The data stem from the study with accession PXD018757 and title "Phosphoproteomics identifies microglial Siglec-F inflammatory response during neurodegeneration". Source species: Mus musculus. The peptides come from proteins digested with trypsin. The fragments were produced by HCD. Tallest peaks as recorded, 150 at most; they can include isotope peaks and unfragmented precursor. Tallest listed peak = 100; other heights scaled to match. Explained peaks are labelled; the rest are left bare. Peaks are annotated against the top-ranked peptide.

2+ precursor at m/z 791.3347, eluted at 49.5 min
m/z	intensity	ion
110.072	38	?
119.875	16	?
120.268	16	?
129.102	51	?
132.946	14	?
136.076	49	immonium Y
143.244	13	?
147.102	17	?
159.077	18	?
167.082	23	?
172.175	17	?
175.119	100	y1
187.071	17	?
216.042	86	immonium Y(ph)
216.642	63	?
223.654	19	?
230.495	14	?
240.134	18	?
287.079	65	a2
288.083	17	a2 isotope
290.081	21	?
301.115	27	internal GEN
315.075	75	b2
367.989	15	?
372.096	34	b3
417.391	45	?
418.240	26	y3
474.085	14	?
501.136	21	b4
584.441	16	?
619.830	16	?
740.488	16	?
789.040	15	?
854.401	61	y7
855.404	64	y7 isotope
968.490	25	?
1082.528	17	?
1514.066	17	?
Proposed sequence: AY[Phospho]GENIGYSEKDR (99%)
Calculated mass: 1580.6508 Da
Intensity explained: 52%
Backbone bonds with an ion: 6 of 12
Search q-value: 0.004
Order not fixed by the main ion series: A1-Y2, N5-I6, G7-E10, K11-D12